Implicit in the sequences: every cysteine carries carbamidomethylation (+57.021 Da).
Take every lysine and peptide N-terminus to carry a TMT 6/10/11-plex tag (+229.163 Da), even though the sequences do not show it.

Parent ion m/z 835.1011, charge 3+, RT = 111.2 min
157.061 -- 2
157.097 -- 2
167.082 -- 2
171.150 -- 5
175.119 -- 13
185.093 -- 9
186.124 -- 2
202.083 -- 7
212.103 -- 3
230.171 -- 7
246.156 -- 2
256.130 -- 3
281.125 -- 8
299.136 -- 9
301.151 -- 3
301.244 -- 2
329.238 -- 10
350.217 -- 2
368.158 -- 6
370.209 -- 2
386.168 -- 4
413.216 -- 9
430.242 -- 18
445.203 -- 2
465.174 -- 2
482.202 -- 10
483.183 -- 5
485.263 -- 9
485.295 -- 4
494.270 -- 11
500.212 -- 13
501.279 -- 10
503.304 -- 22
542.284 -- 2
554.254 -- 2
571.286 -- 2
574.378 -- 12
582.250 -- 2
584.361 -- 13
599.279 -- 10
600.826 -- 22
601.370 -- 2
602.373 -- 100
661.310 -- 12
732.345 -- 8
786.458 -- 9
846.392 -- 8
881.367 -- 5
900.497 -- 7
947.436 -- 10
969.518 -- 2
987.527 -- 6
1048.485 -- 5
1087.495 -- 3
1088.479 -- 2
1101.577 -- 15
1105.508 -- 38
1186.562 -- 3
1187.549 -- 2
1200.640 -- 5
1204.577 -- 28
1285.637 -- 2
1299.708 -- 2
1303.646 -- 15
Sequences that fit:
  VSSVPSNSNVVVGTTNACAPSAR [99%]
Calculated mass: 2502.2699 Da
Precursor error: +4.6 ppm
Bond coverage: 19 of 22
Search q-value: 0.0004
Neutral mass: 2502.281 Da
Fragment assignments:
157.061 -- 2 "none"
157.097 -- 2 "internal VG"
167.082 -- 2 "internal PS-H2O"
171.150 -- 5 "none"
175.119 -- 13 "y1"
185.093 -- 9 "internal PS"
186.124 -- 2 "none"
202.083 -- 7 "internal SN"
212.103 -- 3 "none"
230.171 -- 7 "intact tag"
246.156 -- 2 "y2"
256.130 -- 3 "internal APS"
281.125 -- 8 "internal PSN-H2O"
299.136 -- 9 "internal PSN"
301.151 -- 3 "internal SNV"
301.244 -- 2 "a1"
329.238 -- 10 "b1"
350.217 -- 2 "none"
368.158 -- 6 "none"
370.209 -- 2 "none"
386.168 -- 4 "internal PSNS"
413.216 -- 9 "y4-NH3"
430.242 -- 18 "y4"
445.203 -- 2 "none"
465.174 -- 2 "none"
482.202 -- 10 "none"
483.183 -- 5 "none"
485.263 -- 9 "none"
485.295 -- 4 "b3-H2O"
494.270 -- 11 "none"
500.212 -- 13 "internal PSNSN"
501.279 -- 10 "y5"
503.304 -- 22 "b3"
542.284 -- 2 "none"
554.254 -- 2 "none"
571.286 -- 2 "none"
574.378 -- 12 "a4"
582.250 -- 2 "none"
584.361 -- 13 "b4-H2O"
599.279 -- 10 "internal PSNSNV"
600.826 -- 22 "none"
601.370 -- 2 "none"
602.373 -- 100 "b4"
661.310 -- 12 "y6"
732.345 -- 8 "y7"
786.458 -- 9 "b6"
846.392 -- 8 "y8"
881.367 -- 5 "none"
900.497 -- 7 "b7"
947.436 -- 10 "y9"
969.518 -- 2 "b8-H2O"
987.527 -- 6 "b8"
1048.485 -- 5 "y10"
1087.495 -- 3 "y11-H2O"
1088.479 -- 2 "y11-NH3"
1101.577 -- 15 "b9"
1105.508 -- 38 "y11"
1186.562 -- 3 "y12-H2O"
1187.549 -- 2 "y12-NH3"
1200.640 -- 5 "b10"
1204.577 -- 28 "y12"
1285.637 -- 2 "y13-H2O"
1299.708 -- 2 "b11"
1303.646 -- 15 "y13"

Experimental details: The protease here was trypsin. Instrument used: Q Exactive HF.